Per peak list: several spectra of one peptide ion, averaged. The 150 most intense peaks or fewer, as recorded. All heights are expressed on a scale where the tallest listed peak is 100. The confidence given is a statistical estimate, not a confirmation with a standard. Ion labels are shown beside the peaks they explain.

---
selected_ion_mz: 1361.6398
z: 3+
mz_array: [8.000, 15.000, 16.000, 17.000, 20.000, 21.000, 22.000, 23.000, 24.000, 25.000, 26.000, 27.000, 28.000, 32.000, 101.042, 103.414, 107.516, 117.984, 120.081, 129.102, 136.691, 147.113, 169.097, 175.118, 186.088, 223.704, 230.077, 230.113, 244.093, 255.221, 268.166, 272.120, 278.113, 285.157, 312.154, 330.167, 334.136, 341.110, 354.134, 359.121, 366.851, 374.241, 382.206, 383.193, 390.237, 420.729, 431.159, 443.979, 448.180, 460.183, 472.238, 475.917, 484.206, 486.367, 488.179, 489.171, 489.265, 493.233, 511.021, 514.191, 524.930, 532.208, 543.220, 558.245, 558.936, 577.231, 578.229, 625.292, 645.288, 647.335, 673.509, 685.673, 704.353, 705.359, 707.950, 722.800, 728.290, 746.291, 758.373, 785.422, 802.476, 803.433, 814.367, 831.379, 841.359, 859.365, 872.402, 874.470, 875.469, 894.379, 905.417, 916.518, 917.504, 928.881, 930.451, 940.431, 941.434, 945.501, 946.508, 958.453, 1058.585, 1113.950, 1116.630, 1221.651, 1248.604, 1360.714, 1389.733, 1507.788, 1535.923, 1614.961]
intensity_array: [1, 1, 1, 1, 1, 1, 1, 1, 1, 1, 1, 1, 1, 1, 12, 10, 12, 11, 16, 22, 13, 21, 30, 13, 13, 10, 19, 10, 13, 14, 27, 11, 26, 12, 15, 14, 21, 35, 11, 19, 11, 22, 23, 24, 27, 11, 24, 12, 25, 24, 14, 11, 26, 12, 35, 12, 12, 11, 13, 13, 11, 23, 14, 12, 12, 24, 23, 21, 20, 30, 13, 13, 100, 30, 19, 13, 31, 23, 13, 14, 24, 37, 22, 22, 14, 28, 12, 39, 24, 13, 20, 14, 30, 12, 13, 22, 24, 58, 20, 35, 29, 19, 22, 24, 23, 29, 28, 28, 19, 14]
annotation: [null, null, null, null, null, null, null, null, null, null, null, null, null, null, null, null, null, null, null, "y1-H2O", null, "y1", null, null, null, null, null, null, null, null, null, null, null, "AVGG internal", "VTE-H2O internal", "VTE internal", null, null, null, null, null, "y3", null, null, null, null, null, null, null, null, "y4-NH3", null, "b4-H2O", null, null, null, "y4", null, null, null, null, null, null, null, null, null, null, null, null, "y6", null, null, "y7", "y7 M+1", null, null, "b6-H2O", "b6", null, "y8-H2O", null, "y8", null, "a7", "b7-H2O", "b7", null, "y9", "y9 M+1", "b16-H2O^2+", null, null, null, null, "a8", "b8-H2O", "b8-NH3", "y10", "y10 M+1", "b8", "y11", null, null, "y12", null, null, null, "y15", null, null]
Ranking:
#1 EDKEDEIVTEEAN(+0.98)SNTEEGLTQLATNYIAAVGGTDNLK, 45%
#2 EDKEDEIVTEEANSN(+0.98)TEEGLTQLATNYIAAVGGTDNLK, 40%
Positional isomers that this scan does not fully resolve.
Source protein: PTS system N-acetylglucosamine-specific EIICBA component (nagE, P09323)
Species: Escherichia coli

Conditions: The sample originates from Escherichia coli. For these spectra the fragmentation method was HCD.